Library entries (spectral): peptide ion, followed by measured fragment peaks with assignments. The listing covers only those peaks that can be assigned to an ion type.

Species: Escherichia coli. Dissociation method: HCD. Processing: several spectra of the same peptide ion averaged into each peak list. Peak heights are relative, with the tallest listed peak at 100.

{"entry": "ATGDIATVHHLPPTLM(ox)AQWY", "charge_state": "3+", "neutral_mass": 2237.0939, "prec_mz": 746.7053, "mz": [136.076, 145.097, 155.082, 159.092, 173.092, 182.081, 212.103, 230.119, 274.102, 345.140, 347.139, 357.175, 368.161, 440.211, 556.282, 627.314, 697.350, 753.898, 755.375, 762.917, 836.435, 836.930, 866.428, 1003.494, 1116.584], "intensity": [29, 18, 8, 100, 18, 27, 5, 6, 5, 15, 6, 5, 21, 5, 9, 5, 6, 7, 16, 7, 10, 11, 5, 8, 27], "ion": ["Imm-Y", "a2", "b2-H2O", "Imm-W", "b2", "y1", "b3-H2O", "b3", "int TGD", "b4", "int M(ox)AQ", "int GDIA", "y2", "b5-H2O", "int PPTLM(ox)", "int PPTLM(ox)A", "b14-H2O++", "b15-H2O++", "y12++", "b15++", "b16++", "b16++ isotope", "b9", "b10", "b11"]}
Reliability: 99%

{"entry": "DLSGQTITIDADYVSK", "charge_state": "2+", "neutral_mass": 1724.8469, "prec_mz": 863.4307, "mz": [129.103, 136.076, 145.061, 147.114, 186.089, 201.124, 212.103, 217.117, 229.119, 230.114, 234.145, 273.120, 316.151, 333.213, 355.162, 496.277, 602.281, 611.309, 682.344, 697.354, 797.366, 798.382, 910.451, 1011.499, 1124.581, 1225.636, 1410.720], "intensity": [33, 20, 13, 10, 12, 74, 12, 16, 50, 35, 27, 24, 16, 13, 16, 28, 11, 11, 14, 11, 41, 13, 27, 100, 38, 47, 14], "ion": ["y1-H2O", "Imm-Y", "int SG", "y1", "int GQ", "a2", "int QT-H2O", "y2-NH3", "b2", "int QT", "y2", "int SGQ", "b3", "y3", "b4-H2O", "y4", "b6", "y5", "y6", "b7-H2O", "y7", "y7 isotope", "y8", "y9", "y10", "y11", "y13"]}
Reliability: 99%

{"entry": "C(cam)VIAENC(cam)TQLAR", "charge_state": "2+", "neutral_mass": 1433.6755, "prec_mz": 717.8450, "mz": [133.043, 175.119, 185.165, 201.087, 213.160, 232.112, 242.096, 246.156, 260.106, 314.171, 345.196, 355.180, 359.240, 373.190, 444.227, 487.299, 588.346, 708.843, 748.376, 845.394, 862.419, 973.452, 974.441, 991.461, 1044.490, 1045.474, 1062.498, 1157.575, 1158.560, 1175.583, 1274.651], "intensity": [8, 11, 2, 2, 2, 100, 2, 6, 64, 1, 4, 1, 4, 15, 3, 3, 6, 3, 8, 2, 26, 3, 2, 31, 2, 4, 69, 2, 3, 59, 1], "ion": ["a1", "y1", "int VI-CO", "int AE", "int VI", "a2", "b2-H2O", "y2", "b2", "int IAE", "a3", "b3-H2O", "y3", "b3", "b4", "y4", "y5", "prec-H2O++", "y6", "y7-NH3", "y7", "y8-H2O", "y8-NH3", "y8", "y9-H2O", "y9-NH3", "y9", "y10-H2O", "y10-NH3", "y10", "y11"]}
Reliability: 99%

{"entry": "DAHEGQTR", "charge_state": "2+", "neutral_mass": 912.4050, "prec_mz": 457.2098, "mz": [110.071, 112.087, 158.092, 159.076, 175.119, 187.071, 209.104, 239.113, 249.097, 259.140, 267.108, 276.167, 306.119, 324.129, 338.145, 364.177, 399.695, 404.223, 425.177, 448.203, 448.698, 453.171, 461.246, 572.276, 573.265, 590.288, 727.346], "intensity": [65, 3, 4, 42, 9, 29, 8, 5, 3, 3, 10, 3, 12, 28, 3, 100, 16, 3, 4, 8, 7, 8, 55, 5, 3, 82, 15], "ion": ["Imm-H", "Imm-R-NH3", "y1-NH3", "a2", "y1", "b2", "int AH", "int HE-CO", "int HE-H2O", "y2-NH3", "int HE", "y2", "b3-H2O", "b3", "int AHE", "y6++", "y7++", "y3", "a4", "prec-H2O++", "prec-NH3++", "b4", "y4", "y5-H2O", "y5-NH3", "y5", "y6"]}
Reliability: 99%